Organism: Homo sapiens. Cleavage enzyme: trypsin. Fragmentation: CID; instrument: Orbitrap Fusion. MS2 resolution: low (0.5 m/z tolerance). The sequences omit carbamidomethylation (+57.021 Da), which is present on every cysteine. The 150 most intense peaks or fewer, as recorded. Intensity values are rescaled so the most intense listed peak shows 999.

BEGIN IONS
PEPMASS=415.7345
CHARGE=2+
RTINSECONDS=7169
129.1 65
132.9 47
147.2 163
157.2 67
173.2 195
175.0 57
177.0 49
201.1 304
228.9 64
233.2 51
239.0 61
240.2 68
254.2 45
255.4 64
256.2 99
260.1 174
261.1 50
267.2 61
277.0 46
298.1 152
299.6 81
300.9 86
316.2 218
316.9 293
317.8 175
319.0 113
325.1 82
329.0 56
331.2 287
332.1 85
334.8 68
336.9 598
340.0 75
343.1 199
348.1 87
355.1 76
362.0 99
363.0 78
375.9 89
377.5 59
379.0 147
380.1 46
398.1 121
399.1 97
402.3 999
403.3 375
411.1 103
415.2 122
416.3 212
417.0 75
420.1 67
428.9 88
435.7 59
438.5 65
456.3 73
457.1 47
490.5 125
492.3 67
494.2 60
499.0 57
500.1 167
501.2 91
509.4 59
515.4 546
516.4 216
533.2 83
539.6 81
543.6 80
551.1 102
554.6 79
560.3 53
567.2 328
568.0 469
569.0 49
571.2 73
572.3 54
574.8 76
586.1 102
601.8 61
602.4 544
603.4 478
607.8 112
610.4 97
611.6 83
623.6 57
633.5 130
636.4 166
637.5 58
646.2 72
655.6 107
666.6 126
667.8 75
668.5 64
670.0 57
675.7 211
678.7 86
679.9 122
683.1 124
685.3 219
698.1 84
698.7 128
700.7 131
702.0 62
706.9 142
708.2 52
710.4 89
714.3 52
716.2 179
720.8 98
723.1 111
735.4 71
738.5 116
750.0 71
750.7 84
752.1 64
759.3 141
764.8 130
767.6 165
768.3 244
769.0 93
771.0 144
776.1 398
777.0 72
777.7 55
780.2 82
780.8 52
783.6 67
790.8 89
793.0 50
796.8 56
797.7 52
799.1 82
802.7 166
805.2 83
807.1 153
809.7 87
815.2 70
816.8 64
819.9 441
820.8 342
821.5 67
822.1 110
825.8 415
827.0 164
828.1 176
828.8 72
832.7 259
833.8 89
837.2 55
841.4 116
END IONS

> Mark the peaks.
ion	m/z
y1	147.2
y2	260.1
y3	331.2
y4	402.3
y5	515.4
y6	602.4
b3	316.2
y1-H2O	129.1
b3-H2O	298.1
a2	201.1
y4 M+1	403.3
y5 M+1	516.4

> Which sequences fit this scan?
* DISLAALQ: 98%

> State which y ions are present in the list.
y1, y2, y3, y4, y5 and y6.

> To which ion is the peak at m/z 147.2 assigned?
It is y1 at m/z 147.2: the last residue (Q), charge 1+.

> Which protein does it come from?
mRNA-decapping enzyme 1B (DCP1B, Q8IZD4), residues 15 to 22.